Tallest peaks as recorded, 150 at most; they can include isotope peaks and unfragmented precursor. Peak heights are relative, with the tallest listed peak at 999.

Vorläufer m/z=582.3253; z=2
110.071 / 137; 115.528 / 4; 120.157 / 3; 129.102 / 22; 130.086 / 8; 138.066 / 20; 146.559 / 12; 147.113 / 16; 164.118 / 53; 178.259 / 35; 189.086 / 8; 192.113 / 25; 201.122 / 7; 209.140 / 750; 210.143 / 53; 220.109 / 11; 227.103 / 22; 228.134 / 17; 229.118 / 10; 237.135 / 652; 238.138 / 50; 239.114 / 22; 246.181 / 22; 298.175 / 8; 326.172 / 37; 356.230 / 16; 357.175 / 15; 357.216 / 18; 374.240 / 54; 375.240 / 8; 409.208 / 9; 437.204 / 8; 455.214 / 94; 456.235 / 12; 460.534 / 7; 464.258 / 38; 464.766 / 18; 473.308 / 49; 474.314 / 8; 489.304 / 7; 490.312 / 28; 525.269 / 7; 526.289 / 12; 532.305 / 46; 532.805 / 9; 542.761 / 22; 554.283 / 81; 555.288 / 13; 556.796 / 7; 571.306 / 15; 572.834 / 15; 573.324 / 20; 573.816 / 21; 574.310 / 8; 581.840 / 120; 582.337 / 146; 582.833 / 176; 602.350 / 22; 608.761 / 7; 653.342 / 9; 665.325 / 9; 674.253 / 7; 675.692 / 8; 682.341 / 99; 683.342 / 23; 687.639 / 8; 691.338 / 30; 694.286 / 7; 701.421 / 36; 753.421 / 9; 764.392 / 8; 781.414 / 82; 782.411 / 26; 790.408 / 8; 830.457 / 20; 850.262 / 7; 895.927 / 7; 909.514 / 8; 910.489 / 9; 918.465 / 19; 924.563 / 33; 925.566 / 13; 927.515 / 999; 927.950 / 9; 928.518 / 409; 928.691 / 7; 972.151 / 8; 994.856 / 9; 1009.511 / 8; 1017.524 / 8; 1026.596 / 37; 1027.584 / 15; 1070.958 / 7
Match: HVPEVEVQVK (confidence 0.99)
Modifications: none | Chemical formula: C52H86N14O16 | Intensity explained: 76% | Backbone bonds with an ion: 8 of 9
Identified fragments: immonium H at 110.071, y(1)-H2O+ at 129.102, y(1)-NH3+ at 130.086, y(1)+ at 147.113, internal-EV-CO at 201.122, a(2)+ at 209.140, a(2)+ isotope at 210.143, internal-PE at 227.103, internal-VQ at 228.134, internal-EV at 229.118, b(2)+ at 237.135, b(2)+ isotope at 238.138, y(2)+ at 246.181, internal-VPE at 326.172, y(3)-H2O+ at 356.230, internal-EVQ at 357.175, y(3)-NH3+ at 357.216, y(3)+ at 374.240, y(3)+ isotope at 375.240, internal-PEVE at 455.214, y(8)++ at 464.258, y(4)+ at 473.308, y(4)+ isotope at 474.314, internal-PEVEV at 554.283, internal-PEVEV isotope at 555.288, p-H2O++ at 573.324, p-NH3++ at 573.816, y(5)+ at 602.350, internal-PEVEVQ at 682.341, internal-PEVEVQ isotope at 683.342, b(6)+ at 691.338, y(6)+ at 701.421, b(7)+ at 790.408, y(7)+ at 830.457, y(8)-NH3+ at 910.489, b(8)+ at 918.465, y(8)+ at 927.515, y(8)+ isotope at 928.518

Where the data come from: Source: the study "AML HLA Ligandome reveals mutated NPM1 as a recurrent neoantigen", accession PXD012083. The sample under study is from Homo sapiens. Proteolytic digestion was not part of the sample preparation. MS2 fragmentation method: HCD.